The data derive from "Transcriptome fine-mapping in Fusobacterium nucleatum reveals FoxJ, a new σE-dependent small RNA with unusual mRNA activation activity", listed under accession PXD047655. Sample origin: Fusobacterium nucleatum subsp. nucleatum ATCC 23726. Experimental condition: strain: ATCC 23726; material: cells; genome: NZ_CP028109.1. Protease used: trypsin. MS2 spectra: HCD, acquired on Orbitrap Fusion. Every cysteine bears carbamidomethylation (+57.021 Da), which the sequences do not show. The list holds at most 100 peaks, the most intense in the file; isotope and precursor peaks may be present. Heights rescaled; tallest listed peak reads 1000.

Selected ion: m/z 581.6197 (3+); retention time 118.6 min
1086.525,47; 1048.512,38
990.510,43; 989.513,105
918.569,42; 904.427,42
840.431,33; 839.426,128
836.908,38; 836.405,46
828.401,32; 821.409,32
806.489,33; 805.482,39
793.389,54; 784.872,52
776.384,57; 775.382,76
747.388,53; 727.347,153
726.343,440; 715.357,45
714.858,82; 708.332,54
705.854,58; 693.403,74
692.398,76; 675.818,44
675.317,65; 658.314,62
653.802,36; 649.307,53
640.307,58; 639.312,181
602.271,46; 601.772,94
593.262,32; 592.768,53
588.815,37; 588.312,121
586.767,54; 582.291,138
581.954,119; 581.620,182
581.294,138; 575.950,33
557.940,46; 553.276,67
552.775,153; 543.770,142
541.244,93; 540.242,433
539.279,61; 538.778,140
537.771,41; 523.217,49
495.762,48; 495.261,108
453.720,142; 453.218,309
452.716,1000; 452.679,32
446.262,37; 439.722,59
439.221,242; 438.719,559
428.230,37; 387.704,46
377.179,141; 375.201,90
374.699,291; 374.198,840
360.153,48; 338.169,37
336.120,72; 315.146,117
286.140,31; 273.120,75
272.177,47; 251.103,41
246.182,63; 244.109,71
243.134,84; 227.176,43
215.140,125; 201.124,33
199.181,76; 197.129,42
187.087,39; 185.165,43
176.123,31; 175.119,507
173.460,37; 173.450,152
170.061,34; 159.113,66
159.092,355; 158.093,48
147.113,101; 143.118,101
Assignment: AGWIIPVEISVYSDR, carrying a calcium ion in place of two protons (+37.947 Da) at an undetermined site (90%)
Fragment assignments:
mz,ion
175.119,y(1)
377.179,y(3)
540.242,y(4)
639.312,y(5)
726.343,y(6)
839.426,y(7)
601.772,y(10)²⁺
658.314,y(11)²⁺
714.858,y(12)²⁺
836.405,y(14)²⁺
557.940,y(14)³⁺
315.146,b(3)
428.230,b(4)
904.427,b(8)
158.093,y(1)-NH3
273.120,y(2)-NH3
360.153,y(3)-NH3
523.217,y(4)-NH3
708.332,y(6)-H2O
821.409,y(7)-H2O
592.768,y(10)-H2O²⁺
593.262,y(10)-NH3²⁺
649.307,y(11)-H2O²⁺
705.854,y(12)-H2O²⁺
1086.525,b(10)-H2O
575.950,precursor-NH3³⁺
581.620,precursor³⁺
159.092,imm. W
176.123,y(1) M+1
541.244,y(4) M+1
581.954,precursor³⁺ M+1
582.291,precursor³⁺ M+2
602.271,y(10)²⁺ M+1
715.357,y(12)²⁺ M+1
727.347,y(6) M+1
836.908,y(14)²⁺ M+1
840.431,y(7) M+1